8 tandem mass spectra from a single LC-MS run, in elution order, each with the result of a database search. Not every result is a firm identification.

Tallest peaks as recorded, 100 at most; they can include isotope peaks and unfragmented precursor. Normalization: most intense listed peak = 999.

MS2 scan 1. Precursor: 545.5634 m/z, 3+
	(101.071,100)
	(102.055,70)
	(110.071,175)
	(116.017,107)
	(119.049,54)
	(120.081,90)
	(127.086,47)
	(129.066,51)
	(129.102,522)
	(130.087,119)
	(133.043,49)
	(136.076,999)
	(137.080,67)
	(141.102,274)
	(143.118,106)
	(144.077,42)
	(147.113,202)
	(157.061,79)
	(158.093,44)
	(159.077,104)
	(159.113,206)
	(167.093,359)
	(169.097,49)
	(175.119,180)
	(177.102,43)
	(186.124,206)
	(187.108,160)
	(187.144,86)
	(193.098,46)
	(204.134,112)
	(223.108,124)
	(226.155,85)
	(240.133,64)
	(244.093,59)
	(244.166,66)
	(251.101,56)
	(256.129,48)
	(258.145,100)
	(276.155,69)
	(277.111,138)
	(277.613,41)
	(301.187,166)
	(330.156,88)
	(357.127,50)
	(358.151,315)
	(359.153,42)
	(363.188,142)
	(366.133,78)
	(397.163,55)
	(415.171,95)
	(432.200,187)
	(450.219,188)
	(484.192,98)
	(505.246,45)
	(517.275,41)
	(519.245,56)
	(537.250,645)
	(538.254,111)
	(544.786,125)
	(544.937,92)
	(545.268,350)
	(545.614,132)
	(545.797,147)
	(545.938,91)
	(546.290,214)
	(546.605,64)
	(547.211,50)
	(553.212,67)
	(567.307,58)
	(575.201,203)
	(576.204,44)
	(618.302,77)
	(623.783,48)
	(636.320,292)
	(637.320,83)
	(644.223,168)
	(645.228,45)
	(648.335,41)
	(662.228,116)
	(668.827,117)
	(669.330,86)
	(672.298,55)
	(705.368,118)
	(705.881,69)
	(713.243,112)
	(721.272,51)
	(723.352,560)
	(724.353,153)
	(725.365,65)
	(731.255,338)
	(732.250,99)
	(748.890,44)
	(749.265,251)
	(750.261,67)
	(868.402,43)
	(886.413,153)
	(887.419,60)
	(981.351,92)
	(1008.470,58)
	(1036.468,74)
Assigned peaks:
ion	m/z
immonium E	102.055
immonium H	110.071
y1-H2O+	129.102
y1-NH3+	130.087
immonium C(cam)	133.043
immonium Y	136.076
immonium Y isotope	137.080
y1+	147.113
int(SV-CO)	159.113
a1+	167.093
int(SV-H2O)	169.097
int(SV)	187.108
int(SY-CO)	223.108
int(SY)	251.101
y2-H2O+	258.145
y2+	276.155
a2+	330.156
b2+	358.151
b2+ isotope	359.153
y3+	363.188
b6-H2O++	366.133
b3-H2O+	397.163
b3+	415.171
y4+	450.219
y5-H2O+	519.245
y5+	537.250
y5+ isotope	538.254
a4+	547.211
b4+	575.201
b4+ isotope	576.204
y6-H2O+	618.302
y6+	636.320
y6+ isotope	637.320
b5-H2O+	644.223
b5-H2O+ isotope	645.228
b5+	662.228
a6+	721.272
y7+	723.352
y7+ isotope	724.353
b6-H2O+	731.255
b6+	749.265
y8-H2O+	868.402
y8+	886.413
y8+ isotope	887.419
b8-H2O+	981.351
Candidates, best first:
- H(+57.02)YGC(+57.02)SSYSVSSSEK | 50%
- (+57.02)-HYGC(+57.02)SSYSVSSSEK | 35%

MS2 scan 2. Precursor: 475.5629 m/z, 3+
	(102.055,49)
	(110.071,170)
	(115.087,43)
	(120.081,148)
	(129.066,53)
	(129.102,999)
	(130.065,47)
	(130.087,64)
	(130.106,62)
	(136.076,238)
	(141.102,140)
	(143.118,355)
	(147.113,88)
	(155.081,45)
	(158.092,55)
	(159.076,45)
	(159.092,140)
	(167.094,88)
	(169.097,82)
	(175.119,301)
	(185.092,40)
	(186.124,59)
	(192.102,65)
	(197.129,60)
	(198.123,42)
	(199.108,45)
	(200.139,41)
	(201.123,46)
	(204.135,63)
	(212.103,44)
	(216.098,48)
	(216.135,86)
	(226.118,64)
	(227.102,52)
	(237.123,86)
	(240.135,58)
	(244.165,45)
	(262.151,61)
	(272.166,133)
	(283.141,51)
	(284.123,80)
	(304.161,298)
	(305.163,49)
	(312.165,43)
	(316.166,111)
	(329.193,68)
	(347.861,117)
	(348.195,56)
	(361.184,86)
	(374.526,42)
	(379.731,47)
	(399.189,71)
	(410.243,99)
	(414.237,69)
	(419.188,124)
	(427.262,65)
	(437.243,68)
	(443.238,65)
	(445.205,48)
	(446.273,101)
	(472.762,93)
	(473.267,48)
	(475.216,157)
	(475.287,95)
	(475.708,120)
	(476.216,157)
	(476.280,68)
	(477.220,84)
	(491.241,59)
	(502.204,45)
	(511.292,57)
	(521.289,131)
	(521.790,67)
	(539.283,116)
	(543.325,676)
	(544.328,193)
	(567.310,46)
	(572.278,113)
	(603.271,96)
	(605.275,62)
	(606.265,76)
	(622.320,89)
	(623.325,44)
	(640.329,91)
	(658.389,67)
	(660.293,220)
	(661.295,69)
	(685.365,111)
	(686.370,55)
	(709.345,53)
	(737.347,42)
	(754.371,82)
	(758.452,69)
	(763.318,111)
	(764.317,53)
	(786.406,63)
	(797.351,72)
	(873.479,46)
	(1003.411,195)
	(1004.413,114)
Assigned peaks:
ion	m/z
immonium E	102.055
immonium H	110.071
y1-NH3+	158.092
y1+	175.119
b2+	216.098
y2+	262.151
y8++	491.241
y5+	660.293
y5+ isotope	661.295
y6+	797.351
Candidates, best first:
- TNDLALHPD(+57.02)ESR | 30%
- TNDLALH(+57.02)PDESR | 5%

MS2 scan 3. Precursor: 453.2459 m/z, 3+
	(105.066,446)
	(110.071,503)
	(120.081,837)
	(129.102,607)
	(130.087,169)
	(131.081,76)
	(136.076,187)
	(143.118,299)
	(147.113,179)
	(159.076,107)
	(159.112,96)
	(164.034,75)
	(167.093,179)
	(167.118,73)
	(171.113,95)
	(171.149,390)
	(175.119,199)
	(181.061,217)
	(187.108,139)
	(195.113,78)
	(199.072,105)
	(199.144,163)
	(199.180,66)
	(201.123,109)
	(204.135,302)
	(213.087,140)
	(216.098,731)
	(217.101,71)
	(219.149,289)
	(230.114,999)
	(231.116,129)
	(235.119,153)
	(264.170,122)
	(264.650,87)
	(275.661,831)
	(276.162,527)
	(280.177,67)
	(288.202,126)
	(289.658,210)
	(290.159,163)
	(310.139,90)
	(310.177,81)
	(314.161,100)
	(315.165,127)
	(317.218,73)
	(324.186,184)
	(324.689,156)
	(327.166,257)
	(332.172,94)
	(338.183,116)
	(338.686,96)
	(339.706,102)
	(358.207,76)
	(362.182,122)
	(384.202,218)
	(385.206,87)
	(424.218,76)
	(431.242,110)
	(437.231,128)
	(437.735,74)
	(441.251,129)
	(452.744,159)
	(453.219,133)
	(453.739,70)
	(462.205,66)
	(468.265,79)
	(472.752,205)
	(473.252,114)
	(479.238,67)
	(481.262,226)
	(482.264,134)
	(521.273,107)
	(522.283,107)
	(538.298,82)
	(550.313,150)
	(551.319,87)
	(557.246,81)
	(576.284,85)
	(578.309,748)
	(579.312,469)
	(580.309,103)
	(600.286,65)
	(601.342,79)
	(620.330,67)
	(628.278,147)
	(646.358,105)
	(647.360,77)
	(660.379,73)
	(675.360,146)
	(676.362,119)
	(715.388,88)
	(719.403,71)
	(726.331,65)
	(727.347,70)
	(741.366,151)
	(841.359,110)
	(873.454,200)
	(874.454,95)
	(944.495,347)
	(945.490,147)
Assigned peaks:
ion	m/z
immonium H	110.071
immonium F	120.081
y1-H2O+	129.102
y1-NH3+	130.087
y1+	147.113
b2-NH3+	199.072
y3++	204.135
b2+	216.098
b2+ isotope	217.101
int(AGT)	230.114
int(AGT) isotope	231.116
b3+	315.165
y7++	437.231
y7++ isotope	437.735
y8++	472.752
y8++ isotope	473.252
y9++	522.283
int(TNH(+57.02)F)	557.246
y4+	601.342
y5+	715.388
y7+	873.454
y7+ isotope	874.454
y8+	944.495
y8+ isotope	945.490
Candidates, best first:
- SQVVAGTNH(+57.02)FIK | 60%

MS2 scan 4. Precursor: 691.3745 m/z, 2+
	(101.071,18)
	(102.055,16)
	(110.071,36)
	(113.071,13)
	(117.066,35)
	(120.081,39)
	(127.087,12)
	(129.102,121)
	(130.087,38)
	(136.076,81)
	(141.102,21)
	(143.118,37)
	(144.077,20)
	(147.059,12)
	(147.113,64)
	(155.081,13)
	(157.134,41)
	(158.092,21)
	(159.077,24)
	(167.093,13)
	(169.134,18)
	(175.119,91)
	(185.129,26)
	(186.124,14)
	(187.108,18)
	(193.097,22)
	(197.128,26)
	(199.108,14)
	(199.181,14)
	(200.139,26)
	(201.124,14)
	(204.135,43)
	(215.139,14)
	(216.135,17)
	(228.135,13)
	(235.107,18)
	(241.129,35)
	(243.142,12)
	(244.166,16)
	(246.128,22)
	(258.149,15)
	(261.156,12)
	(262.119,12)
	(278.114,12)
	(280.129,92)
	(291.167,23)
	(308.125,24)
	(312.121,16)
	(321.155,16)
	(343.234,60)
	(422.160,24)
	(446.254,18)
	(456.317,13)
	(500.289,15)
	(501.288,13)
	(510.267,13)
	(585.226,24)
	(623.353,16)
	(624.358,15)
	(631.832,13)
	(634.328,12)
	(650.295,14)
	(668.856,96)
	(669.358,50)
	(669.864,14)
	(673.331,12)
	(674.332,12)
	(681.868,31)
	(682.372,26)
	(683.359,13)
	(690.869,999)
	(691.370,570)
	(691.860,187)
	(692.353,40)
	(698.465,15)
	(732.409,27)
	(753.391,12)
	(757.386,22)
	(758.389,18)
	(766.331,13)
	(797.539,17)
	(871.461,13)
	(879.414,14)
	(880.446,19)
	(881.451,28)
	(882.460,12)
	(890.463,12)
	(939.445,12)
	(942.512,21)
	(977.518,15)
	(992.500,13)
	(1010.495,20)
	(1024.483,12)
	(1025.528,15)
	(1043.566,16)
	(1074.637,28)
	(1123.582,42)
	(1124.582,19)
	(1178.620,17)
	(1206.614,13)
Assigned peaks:
ion	m/z
a1+	117.066
y1-H2O+	129.102
y1-NH3+	130.087
immonium Y	136.076
y1+	147.113
a2+	280.129
b2+	308.125
y3+	343.234
b3+	422.160
y4+	456.317
b4+	585.226
y6+	698.465
y7+	797.539
y9+	1074.637
Candidates, best first:
- (+57.02)-SYNYVNKLPVK | 70%

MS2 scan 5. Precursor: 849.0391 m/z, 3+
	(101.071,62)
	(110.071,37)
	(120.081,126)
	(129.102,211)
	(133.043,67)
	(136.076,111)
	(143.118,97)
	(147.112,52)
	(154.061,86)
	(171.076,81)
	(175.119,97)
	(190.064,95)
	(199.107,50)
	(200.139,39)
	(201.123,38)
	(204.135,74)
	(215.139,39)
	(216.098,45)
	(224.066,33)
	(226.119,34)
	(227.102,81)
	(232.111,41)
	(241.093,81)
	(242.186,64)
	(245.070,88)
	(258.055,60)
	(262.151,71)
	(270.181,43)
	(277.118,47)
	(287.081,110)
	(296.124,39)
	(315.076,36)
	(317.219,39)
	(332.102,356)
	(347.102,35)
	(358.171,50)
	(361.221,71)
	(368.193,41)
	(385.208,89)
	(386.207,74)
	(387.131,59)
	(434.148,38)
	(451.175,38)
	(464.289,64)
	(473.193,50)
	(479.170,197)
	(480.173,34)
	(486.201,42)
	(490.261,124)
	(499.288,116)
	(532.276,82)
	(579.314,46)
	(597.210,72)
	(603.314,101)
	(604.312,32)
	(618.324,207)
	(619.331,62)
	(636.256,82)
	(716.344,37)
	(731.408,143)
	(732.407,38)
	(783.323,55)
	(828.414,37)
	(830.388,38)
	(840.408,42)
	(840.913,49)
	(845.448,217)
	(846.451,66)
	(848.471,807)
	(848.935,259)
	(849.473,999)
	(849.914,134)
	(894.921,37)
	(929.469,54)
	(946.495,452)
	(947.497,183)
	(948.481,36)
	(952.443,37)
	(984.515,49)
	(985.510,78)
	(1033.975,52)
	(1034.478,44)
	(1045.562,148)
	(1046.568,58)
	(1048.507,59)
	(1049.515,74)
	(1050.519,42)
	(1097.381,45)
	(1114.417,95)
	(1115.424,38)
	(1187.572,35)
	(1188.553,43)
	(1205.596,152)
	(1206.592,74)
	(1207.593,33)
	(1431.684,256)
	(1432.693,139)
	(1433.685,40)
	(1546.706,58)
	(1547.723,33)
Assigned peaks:
ion	m/z
immonium Q	101.071
immonium F	120.081
immonium C(cam)	133.043
immonium Y	136.076
y1+	175.119
a1+	190.064
int(PE-CO)	199.107
int(VT)	201.123
int(TN)	216.098
int(PE)	227.102
y2+	262.151
b2-NH3+	315.076
b2+	332.102
int(DNK)	358.171
y3+	361.221
int(PEC(+57.02))	387.131
a3+	451.175
b3+	479.170
b3+ isotope	480.173
int(PEC(+57.02)V)	486.201
y4+	490.261
y5+	618.324
y5+ isotope	619.331
y12++	716.344
y6+	731.408
y6+ isotope	732.407
y7-NH3+	828.414
y7+	845.448
y7+ isotope	846.451
y15++	894.921
y8-NH3+	929.469
y8+	946.495
y8+ isotope	947.497
y16++	952.443
y17++	1033.975
y17++ isotope	1034.478
y9+	1045.562
y9+ isotope	1046.568
b8+	1114.417
b8+ isotope	1115.424
y10-H2O+	1187.572
y10-NH3+	1188.553
y10+	1205.596
y10+ isotope	1206.592
y10+ 2nd isotope	1207.593
y12+	1431.684
y12+ isotope	1432.693
y12+ 2nd isotope	1433.685
y13+	1546.706
y13+ isotope	1547.723
Candidates, best first:
- (+57.02)-C(+57.02)NFYDNKDPEC(+57.02)VTNLQEVSR | 75%

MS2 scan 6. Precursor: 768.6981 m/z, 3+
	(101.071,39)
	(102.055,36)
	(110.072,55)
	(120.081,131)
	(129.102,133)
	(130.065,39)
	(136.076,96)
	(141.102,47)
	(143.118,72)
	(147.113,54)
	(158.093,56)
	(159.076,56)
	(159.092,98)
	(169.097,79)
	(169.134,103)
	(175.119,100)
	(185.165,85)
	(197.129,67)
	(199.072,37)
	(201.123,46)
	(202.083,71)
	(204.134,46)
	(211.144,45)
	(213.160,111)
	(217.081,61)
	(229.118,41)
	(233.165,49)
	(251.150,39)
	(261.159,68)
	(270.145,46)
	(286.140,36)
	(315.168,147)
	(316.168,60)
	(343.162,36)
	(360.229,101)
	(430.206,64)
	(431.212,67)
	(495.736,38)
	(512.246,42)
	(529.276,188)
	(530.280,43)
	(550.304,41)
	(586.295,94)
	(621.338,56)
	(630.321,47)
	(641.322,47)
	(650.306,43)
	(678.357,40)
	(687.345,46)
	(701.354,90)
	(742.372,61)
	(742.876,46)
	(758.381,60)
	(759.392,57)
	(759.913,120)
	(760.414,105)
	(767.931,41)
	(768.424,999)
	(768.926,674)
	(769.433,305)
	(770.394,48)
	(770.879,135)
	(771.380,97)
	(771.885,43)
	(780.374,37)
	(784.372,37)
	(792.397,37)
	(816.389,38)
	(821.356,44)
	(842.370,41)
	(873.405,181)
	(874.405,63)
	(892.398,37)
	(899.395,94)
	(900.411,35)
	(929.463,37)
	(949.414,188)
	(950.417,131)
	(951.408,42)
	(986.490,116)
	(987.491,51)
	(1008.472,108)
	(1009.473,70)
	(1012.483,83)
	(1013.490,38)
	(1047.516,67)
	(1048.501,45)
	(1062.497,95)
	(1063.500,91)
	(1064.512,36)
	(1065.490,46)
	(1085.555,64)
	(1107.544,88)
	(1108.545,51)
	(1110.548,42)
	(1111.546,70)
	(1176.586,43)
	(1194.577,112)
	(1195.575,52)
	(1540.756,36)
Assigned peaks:
ion	m/z
immonium Q	101.071
immonium E	102.055
immonium Y	136.076
y1-NH3+	158.093
immonium W	159.092
y1+	175.119
b2-H2O+	199.072
b2+	217.081
y4-NH3+	512.246
y4+	529.276
y4+ isotope	530.280
y5+	630.321
y6+	701.354
y7+	873.405
y7+ isotope	874.405
y8+	986.490
y8+ isotope	987.491
y9+	1085.555
Candidates, best first:
- TDLGPSYNGWQVLD(+57.02)ATPQER | 35%

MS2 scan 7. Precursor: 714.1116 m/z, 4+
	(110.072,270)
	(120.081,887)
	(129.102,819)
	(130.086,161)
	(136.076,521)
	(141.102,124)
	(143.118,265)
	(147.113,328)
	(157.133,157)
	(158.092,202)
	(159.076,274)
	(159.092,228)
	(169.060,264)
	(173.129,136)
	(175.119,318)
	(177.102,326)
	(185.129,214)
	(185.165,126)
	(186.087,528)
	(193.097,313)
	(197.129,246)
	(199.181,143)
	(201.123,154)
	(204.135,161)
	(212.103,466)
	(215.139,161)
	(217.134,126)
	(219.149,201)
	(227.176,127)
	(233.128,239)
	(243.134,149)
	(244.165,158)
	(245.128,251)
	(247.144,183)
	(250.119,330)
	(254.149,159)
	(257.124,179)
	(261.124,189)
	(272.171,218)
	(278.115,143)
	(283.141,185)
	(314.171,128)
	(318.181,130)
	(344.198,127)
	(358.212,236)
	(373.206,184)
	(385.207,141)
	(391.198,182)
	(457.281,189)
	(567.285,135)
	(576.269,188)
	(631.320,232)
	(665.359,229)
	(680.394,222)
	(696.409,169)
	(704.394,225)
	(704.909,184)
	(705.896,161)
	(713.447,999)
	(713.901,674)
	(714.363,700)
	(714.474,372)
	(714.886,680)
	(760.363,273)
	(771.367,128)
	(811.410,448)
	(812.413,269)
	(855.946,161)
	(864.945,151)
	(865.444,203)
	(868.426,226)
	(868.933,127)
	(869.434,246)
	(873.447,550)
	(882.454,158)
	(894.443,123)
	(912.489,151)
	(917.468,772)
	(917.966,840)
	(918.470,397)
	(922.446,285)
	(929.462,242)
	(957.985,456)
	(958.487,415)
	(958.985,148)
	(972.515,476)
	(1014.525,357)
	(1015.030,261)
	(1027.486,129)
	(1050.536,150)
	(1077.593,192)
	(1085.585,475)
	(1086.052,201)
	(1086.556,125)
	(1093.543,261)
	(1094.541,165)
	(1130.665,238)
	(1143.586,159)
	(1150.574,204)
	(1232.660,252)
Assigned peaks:
ion	m/z
y1-H2O+	129.102
y1-NH3+	130.086
y1+	147.113
a2+	158.092
b2-NH3+	169.060
b2+	186.087
y5+	576.269
y15-H2O++	855.946
y15++	864.945
y15++ isotope	865.444
y16++	922.446
y17++	957.985
y17++ isotope	958.487
y17++ 2nd isotope	958.985
y18++	1014.525
y18++ isotope	1015.030
Candidates, best first:
- GQNAALEAAIADAEQRGE(+57.02)LAIKDAQDK | 15%
- GQNAALEAAIADAE(+57.02)QRGELAIKDAQDK | 10%
- GQNAALEAAIADAEQRGELAIK(+57.02)DAQDK | 5%

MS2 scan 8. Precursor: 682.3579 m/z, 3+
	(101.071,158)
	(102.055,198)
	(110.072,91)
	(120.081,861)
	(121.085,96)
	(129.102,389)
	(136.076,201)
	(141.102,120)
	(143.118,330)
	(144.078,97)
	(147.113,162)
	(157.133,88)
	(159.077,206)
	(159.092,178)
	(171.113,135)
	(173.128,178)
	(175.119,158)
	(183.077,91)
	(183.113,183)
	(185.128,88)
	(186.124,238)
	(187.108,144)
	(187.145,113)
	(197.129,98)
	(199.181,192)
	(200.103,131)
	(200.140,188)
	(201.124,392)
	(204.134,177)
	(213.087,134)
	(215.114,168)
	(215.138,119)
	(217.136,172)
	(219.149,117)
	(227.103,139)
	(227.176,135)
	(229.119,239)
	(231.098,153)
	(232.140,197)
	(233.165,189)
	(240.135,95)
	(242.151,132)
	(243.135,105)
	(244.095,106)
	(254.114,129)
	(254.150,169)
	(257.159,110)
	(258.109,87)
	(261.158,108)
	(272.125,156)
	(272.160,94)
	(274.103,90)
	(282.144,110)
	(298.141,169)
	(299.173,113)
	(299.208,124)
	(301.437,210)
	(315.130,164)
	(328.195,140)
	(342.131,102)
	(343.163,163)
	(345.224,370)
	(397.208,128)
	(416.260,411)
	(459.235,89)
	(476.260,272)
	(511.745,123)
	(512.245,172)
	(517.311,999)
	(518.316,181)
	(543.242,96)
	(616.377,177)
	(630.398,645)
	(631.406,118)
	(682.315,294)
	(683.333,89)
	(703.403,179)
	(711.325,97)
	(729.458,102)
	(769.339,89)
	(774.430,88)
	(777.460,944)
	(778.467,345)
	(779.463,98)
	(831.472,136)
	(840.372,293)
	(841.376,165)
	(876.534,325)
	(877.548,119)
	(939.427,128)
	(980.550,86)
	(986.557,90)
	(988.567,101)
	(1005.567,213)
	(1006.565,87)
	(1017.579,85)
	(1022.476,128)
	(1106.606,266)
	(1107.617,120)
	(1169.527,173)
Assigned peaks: nothing assigned
Candidates, best first: unassigned

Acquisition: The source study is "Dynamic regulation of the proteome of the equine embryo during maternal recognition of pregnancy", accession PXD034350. The sample was sourced from Equus caballus. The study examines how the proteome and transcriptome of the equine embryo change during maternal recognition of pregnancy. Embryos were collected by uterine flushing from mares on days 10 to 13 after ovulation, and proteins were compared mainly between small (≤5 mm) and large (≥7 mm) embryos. Embryo samples concentrated on 10K Amicon filters, short SDS-PAGE, in-gel reduction, alkylation, LysC and trypsin digestion; nano-LC on a 50 cm C18 EasySpray column coupled to a Q Exactive HF-X, data-dependent acquisition, MaxQuant analysis. For digestion, trypsin was used. Which fragmentation method? HCD.